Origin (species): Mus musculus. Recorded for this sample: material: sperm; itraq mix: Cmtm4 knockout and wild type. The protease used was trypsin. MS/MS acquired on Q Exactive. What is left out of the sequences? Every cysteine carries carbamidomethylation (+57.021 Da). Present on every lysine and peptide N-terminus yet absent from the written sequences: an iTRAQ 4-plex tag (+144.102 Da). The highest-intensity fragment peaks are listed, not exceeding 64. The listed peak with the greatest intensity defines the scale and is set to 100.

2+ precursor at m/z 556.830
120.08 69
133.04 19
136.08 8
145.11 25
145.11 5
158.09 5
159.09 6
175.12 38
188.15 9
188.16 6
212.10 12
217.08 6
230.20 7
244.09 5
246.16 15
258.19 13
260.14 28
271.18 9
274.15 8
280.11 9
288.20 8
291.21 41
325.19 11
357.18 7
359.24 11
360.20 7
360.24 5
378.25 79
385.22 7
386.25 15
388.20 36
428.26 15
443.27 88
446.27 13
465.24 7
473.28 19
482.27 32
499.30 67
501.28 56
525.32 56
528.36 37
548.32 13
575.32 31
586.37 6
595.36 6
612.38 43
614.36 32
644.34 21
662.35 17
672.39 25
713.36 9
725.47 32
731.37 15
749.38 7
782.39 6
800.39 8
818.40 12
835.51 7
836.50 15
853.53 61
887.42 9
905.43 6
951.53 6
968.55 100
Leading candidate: DQLLPNLR
ID confidence: 99%
Modifications: only the fixed ones
Elemental formula: C46[13C]3H85N14[15N]O14
Monoisotopic mass: 1111.6471 Da
Intensity explained: 39%
Bonds covered: 6 of 7
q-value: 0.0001
Species: Mus musculus
Fragment ions:
145.11,cleaved tag
158.09,y1-NH3
175.12,y1
260.14,b1
271.18,y2-NH3
288.20,y2
325.19,LPN internal
360.20,a2
385.22,y3-NH3
388.20,b2
473.28,a3
482.27,y4-NH3
499.30,y4
501.28,b3
548.32,prec-NH3++
586.37,a4
595.36,y5-NH3
612.38,y5
614.36,b4
725.47,y6
836.50,y7-NH3
853.53,y7